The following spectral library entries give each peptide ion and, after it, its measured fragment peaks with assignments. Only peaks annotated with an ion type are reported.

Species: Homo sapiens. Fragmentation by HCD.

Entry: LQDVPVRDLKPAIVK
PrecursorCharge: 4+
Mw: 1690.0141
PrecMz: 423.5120
peak_list:
  129.103: 100  # y1-H2O
  130.087: 37  # y1-NH3
  147.113: 46  # y1
  225.124: 10  # b2-NH3
  242.150: 14  # b2
  246.182: 29  # y2
  264.182: 26  # y5(2+)
  282.182: 33  # internal-PAI
  357.177: 10  # b3
  359.266: 10  # y3
  381.250: 11  # internal-PAIV
  384.772: 7  # y7(2+)
  412.600: 13  # y11(3+)
  430.303: 11  # y4
  468.257: 23  # internal-PVRD
  527.356: 73  # y5
  581.340: 11  # internal-PVRDL
  618.397: 79  # y11(2+)
  667.929: 8  # y12(2+)
  709.436: 40  # internal-PVRDLK
  725.444: 6  # y13(2+)
  725.946: 7  # y13(2+) isotope
  906.467: 11  # b8-NH3
  923.502: 9  # b8
Confidence: almost certain, 99%

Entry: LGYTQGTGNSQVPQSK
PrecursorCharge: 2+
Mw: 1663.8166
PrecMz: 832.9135
peak_list:
  101.071: 2  # Imm-Q
  129.102: 2  # y1-H2O
  136.075: 29  # Imm-Y
  147.112: 2  # y1
  171.112: 4  # b2
  193.096: 2  # internal-GY-CO
  198.123: 2  # internal-PQ-CO
  216.134: 2  # y2-H2O
  221.091: 2  # internal-GY
  226.118: 12  # internal-PQ
  230.112: 6  # internal-TQ
  234.144: 10  # y2
  237.122: 3  # internal-YT-CO
  265.117: 3  # internal-YT
  304.128: 3  # internal-GYT-H2O
  313.149: 5  # internal-PQS
  322.137: 3  # internal-GYT
  334.174: 6  # b3
  344.190: 2  # y3-H2O
  345.175: 2  # y3-NH3
  362.201: 3  # y3
  407.229: 2  # a4
  417.213: 5  # b4-H2O
  435.222: 4  # b4
  441.244: 5  # y4-H2O
  459.254: 100  # y4
  558.323: 8  # y5
  606.797: 2  # y12-H2O(2+)
  773.413: 5  # y7
  824.392: 2  # p-NH3(2+)
  887.452: 2  # y8
  944.478: 9  # y9
  1045.527: 6  # y10
  1084.526: 2  # y11-H2O
  1085.537: 3  # y11-H2O isotope
  1102.544: 20  # y11
  1188.564: 2  # b12-H2O
  1189.550: 3  # b12-NH3
  1206.570: 2  # b12
  1213.580: 5  # y12-NH3
  1230.605: 5  # y12
  1331.649: 3  # y13
Confidence: almost certain, 99%

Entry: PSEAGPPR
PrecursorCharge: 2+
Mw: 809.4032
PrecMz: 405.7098
peak_list:
  157.098: 31  # a2
  167.082: 14  # b2-H2O
  175.119: 4  # y1
  185.093: 46  # b2
  199.072: 3  # internal-SE-H2O
  201.088: 2  # internal-EA
  217.082: 3  # internal-SE
  270.109: 2  # internal-SEA-H2O
  272.173: 3  # y2
  288.120: 7  # internal-SEA
  296.125: 23  # b3-H2O
  314.136: 16  # b3
  351.215: 2  # y3-H2O
  352.197: 3  # y3-NH3
  357.179: 2  # y7(2+)
  367.162: 2  # b4-H2O
  369.226: 21  # y3
  385.173: 13  # b4
  409.220: 3  # y4-NH3
  424.185: 4  # b5-H2O
  426.247: 61  # y4
  442.194: 2  # b5
  497.285: 72  # y5
  608.317: 6  # y6-H2O
  626.328: 79  # y6
  695.348: 9  # y7-H2O
  713.359: 100  # y7
Confidence: almost certain, 99%